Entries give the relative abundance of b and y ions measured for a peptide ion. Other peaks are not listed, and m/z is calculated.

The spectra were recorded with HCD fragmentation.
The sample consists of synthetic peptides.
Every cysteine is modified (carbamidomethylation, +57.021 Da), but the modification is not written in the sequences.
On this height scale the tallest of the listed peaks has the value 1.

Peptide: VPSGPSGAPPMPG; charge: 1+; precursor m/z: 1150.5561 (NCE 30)
173.092 (0.05) "y2"
304.133 (0.02) "y3"
401.185 (0.03) "y4"
498.238 (1.00) "y5"
525.267 (0.01) "b6"
582.288 (0.02) "b7"
653.325 (0.23) "b8"
750.378 (0.04) "b9"
810.381 (0.02) "y9"
867.403 (0.01) "y10"
978.471 (0.07) "b11"
1051.488 (0.01) "y12"

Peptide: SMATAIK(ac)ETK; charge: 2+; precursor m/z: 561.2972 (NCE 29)
147.113 (0.03) "y1"
219.080 (0.55) "b2"
248.160 (0.08) "y2"
290.117 (0.15) "b3"
330.700 (0.01) "y5++"
366.219 (0.02) "y6++"
377.203 (0.07) "y3"
391.165 (0.05) "b4"
416.742 (0.02) "y7++"
452.261 (0.02) "y8++"
462.202 (0.02) "b5"
517.781 (0.01) "y9++"
547.309 (0.28) "y4"
660.393 (0.32) "y5"
731.430 (0.41) "y6"
832.477 (0.54) "y7"
903.515 (1.00) "y8"

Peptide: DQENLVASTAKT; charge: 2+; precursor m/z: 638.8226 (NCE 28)
120.066 (0.04) "y1"
244.093 (1.00) "b2"
248.160 (0.25) "y2"
319.198 (0.14) "y3"
373.135 (0.27) "b3"
420.245 (0.18) "y4"
487.178 (0.23) "b4"
507.277 (0.44) "y5"
517.280 (0.02) "y10++"
578.314 (0.97) "y6"
581.309 (0.03) "y11++"
600.262 (0.46) "b5"
677.383 (0.82) "y7"
699.331 (0.13) "b6"
770.368 (0.06) "b7"
790.467 (0.30) "y8"
857.400 (0.02) "b8"
904.510 (0.51) "y9"
1029.485 (0.02) "b10"
1033.552 (0.67) "y10"

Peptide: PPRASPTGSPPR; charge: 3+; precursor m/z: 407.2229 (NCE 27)
175.119 (0.05) "y1"
185.116 (0.07) "y3++"
228.632 (0.02) "y4++"
255.145 (0.09) "b5++"
272.172 (0.05) "y2"
303.672 (0.10) "b6++"
351.214 (0.02) "b3"
354.195 (0.12) "b7++"
356.193 (0.04) "y7++"
369.224 (0.30) "y3"
382.706 (0.07) "b8++"
426.222 (0.06) "b9++"
456.257 (0.11) "y4"
509.283 (0.18) "b5"
513.278 (0.48) "y5"
561.804 (1.00) "y11++"
614.326 (0.14) "y6"
707.383 (0.02) "b7"
711.378 (0.02) "y7"
764.405 (0.07) "b8"
851.437 (0.02) "b9"

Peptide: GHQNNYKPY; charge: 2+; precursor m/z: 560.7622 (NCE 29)
195.088 (0.04) "b2"
279.134 (1.00) "y2"
323.146 (0.07) "b3"
407.229 (0.04) "y3"
421.699 (0.01) "b7++"
437.189 (0.05) "b4"
470.225 (0.11) "b8++"
551.232 (0.11) "b5"
684.335 (0.02) "y5"
714.295 (0.28) "b6"
798.378 (0.02) "y6"
842.390 (0.26) "b7"
926.437 (0.01) "y7"

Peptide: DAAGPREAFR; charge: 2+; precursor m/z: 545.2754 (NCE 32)
175.119 (0.21) "y1"
187.071 (0.19) "b2"
258.108 (0.06) "b3"
315.130 (0.02) "b4"
322.187 (0.01) "y2"
388.214 (0.02) "y6++"
393.224 (0.08) "y3"
416.725 (0.03) "y7++"
452.243 (0.05) "y8++"
487.762 (1.00) "y9++"
522.267 (0.05) "y4"
568.284 (0.02) "b6"
697.326 (0.04) "b7"
768.363 (0.04) "b8"
915.432 (0.09) "b9"

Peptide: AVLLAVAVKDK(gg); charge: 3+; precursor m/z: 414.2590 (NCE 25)
171.113 (0.79) "b2"
261.156 (0.05) "y1"
284.197 (0.28) "b3"
337.695 (0.04) "y5++"
376.183 (0.10) "y2"
387.229 (0.13) "y6++"
397.281 (0.12) "b4"
422.748 (0.08) "y7++"
468.318 (0.12) "b5"
479.290 (0.11) "y8++"
504.278 (0.29) "y3"
535.832 (0.06) "y9++"
567.386 (0.04) "b6"
603.346 (0.40) "y4"
674.383 (1.00) "y5"
773.452 (0.43) "y6"
844.489 (0.71) "y7"
957.573 (0.06) "y8"

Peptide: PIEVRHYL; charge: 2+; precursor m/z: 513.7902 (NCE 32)
132.102 (0.15) "y1"
211.144 (0.18) "b2"
295.165 (0.08) "y2"
340.187 (0.07) "b3"
344.200 (0.02) "y5++"
366.711 (0.07) "b6++"
432.224 (0.07) "y3"
448.243 (0.06) "b7++"
465.264 (0.09) "y7++"
588.325 (0.08) "y4"
595.356 (0.10) "b5"
687.394 (0.34) "y5"
732.415 (0.17) "b6"
816.436 (1.00) "y6"
929.520 (0.49) "y7"

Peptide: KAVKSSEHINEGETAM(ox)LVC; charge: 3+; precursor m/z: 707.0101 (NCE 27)
179.048 (0.82) "y1"
278.117 (0.27) "y2"
299.208 (0.01) "b3"
391.201 (0.04) "y3"
427.303 (0.01) "b4"
434.238 (0.01) "b8++"
490.780 (0.02) "b9++"
612.323 (0.03) "b11++"
705.355 (0.07) "b13++"
755.878 (0.10) "b14++"
791.397 (0.49) "b15++"
864.915 (1.00) "b16++"
867.468 (0.02) "b8"
921.457 (0.77) "b17++"
970.991 (0.48) "b18++"
980.552 (0.02) "b9"
1409.702 (0.02) "b13"

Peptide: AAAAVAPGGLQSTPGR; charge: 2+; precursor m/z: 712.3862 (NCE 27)
143.081 (0.03) "b2"
214.119 (0.17) "b3"
285.156 (0.39) "b4"
329.193 (0.11) "y3"
384.224 (0.45) "b5"
430.241 (0.02) "y4"
455.261 (0.29) "b6"
485.259 (0.28) "y10++"
517.273 (0.03) "y5"
520.778 (0.19) "y11++"
645.331 (0.03) "y6"
815.437 (0.02) "y8"
872.458 (0.04) "y9"
969.511 (1.00) "y10"
1040.548 (0.40) "y11"
1139.617 (0.09) "y12"
1210.654 (0.01) "y13"

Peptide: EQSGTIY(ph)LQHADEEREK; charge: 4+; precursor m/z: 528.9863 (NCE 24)
147.113 (0.03) "y1"
258.108 (0.08) "b2"
281.153 (0.03) "y4++"
418.874 (0.02) "y10+++"
499.884 (0.34) "y11+++"
507.236 (0.12) "y8++"
537.579 (0.79) "y12+++"
571.265 (0.59) "y9++"
590.268 (0.46) "y14+++"
619.279 (1.00) "y15+++"
627.807 (0.10) "y10++"
749.322 (0.53) "y11++"
805.864 (0.28) "y12++"
856.388 (0.09) "y13++"

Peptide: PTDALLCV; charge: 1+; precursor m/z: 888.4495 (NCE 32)
199.108 (0.08) "b2"
278.117 (0.17) "y2"
314.135 (0.55) "b3"
385.172 (1.00) "b4"
391.201 (0.03) "y3"
498.256 (0.68) "b5"
504.285 (0.02) "y4"
611.340 (0.19) "b6"
771.371 (0.04) "b7"